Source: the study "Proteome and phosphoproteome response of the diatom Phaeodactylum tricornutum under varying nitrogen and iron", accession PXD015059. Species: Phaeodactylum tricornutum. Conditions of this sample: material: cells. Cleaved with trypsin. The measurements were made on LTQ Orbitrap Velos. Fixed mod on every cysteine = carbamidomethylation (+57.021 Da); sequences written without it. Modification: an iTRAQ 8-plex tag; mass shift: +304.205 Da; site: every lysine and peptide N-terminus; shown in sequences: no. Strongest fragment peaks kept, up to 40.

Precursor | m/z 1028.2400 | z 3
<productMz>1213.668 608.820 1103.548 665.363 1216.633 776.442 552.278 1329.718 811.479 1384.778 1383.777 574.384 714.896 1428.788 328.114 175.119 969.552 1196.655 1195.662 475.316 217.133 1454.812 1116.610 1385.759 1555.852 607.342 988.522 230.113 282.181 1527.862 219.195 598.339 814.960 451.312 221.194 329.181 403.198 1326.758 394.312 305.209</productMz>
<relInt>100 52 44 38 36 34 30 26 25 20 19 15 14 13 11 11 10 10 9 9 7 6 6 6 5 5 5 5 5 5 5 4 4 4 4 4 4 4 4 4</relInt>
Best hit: GLVSDPDDLLVVTAGLPFGTPGAANIIR (99%)
PTMs: only the fixed ones
Formula: C132[13C]7H228N35[15N]O42
Theoretical neutral mass: 3081.7017 Da
Mass error: -1.1 ppm
Explained intensity: 72%
Bond coverage: 17 of 27
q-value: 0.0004
Explained peaks:
- y12, 1213.67
- b8, 1103.55
- b9, 1216.63
- b5, 776.44
- b10, 1329.72
- y8, 811.48
- y14 isotope, 1384.78
- y14, 1383.78
- b3, 574.38
- b11, 1428.79
- internal DPD, 328.11
- y1, 175.12
- y10, 969.55
- y12-NH3, 1196.66
- y12-H2O, 1195.66
- b2, 475.32
- y15, 1454.81
- y11, 1116.61
- y16, 1555.85
- y12++, 607.34
- b7, 988.52
- internal TAG, 230.11
- b12, 1527.86
- y12-H2O++, 598.34
- internal VTAG, 329.18
- internal PFGT, 403.20
- y13, 1326.76